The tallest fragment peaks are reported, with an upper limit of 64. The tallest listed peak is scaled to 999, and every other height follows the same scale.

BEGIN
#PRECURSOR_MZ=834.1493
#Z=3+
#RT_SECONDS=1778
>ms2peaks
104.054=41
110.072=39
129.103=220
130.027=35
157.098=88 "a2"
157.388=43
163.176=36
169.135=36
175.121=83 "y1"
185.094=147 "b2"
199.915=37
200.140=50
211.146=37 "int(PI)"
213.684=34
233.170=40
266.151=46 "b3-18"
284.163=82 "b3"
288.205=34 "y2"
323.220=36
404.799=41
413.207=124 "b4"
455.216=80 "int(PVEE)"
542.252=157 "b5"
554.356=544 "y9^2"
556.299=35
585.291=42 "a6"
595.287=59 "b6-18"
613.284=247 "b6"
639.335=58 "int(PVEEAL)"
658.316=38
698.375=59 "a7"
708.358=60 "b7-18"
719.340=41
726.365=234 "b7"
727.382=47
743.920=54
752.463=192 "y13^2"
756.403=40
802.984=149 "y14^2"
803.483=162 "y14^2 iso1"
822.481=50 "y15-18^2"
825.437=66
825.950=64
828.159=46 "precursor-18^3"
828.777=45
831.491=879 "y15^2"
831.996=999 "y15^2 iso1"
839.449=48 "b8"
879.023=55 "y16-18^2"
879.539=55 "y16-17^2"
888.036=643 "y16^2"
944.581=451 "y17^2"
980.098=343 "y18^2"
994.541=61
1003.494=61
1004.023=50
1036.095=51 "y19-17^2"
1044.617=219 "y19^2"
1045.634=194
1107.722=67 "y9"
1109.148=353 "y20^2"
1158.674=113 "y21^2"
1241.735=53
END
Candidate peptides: {"SPVEEALIGTPIADPKRPVEILR": "firm"}
Chemical formula: C112H190N30O34
Calculated monoisotopic mass: 2499.4061 Da
Share of listed intensity explained: 82%
Cleavages seen: 12 of 22
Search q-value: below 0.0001
Measured neutral mass: 2499.426 Da
Order not shown by the fragments: S1-P2, P11-D14, P15-I21

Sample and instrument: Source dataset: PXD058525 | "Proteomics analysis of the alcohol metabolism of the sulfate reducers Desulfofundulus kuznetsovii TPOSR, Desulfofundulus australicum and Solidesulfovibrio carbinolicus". Conditions of this sample: material: cells; genotype: wild type; treatment: electron donor: ethanol; dose: 20 mM; medium: sulfate basal medium with cobalt and vitamin B12; time: mid-exponential phase. The peptides come from proteins digested with trypsin. Mass spectrometer: Orbitrap Exploris 480. Fragmentation method: HCD.